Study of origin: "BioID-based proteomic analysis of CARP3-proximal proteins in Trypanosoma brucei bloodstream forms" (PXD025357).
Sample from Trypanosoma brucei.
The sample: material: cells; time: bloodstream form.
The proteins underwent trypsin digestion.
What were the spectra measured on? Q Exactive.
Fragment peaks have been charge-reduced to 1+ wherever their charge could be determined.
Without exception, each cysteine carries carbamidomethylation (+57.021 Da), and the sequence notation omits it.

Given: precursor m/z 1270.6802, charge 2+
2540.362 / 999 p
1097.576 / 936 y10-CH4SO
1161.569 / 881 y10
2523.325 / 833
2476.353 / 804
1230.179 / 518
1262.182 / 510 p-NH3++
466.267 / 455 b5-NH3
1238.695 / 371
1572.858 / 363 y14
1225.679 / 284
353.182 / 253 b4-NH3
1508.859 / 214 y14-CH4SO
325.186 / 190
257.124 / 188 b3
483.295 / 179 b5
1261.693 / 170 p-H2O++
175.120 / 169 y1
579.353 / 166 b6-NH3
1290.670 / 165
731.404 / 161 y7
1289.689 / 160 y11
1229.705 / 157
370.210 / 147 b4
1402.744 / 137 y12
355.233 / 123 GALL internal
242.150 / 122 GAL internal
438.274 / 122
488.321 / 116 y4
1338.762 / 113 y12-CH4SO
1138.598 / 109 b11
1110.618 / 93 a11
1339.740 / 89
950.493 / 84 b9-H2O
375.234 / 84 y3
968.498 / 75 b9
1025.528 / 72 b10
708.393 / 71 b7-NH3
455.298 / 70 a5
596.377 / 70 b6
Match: QGALLLEQDGIIKPWM(ox)GGEISLR
Posterior probability: 99%
Modifications: oxidation on M16
Calculated mass: 2539.3468 Da
Share of listed intensity explained: 67%
Bonds covered: 13 of 22
From protein: Bifunctional ligase/repressor BirA (birA, P06709)
Measured neutral mass: 2539.346 Da
Residues whose order the peaks leave open: Q1-A3, E7-D9, P14-M16, G17-E19, S21-L22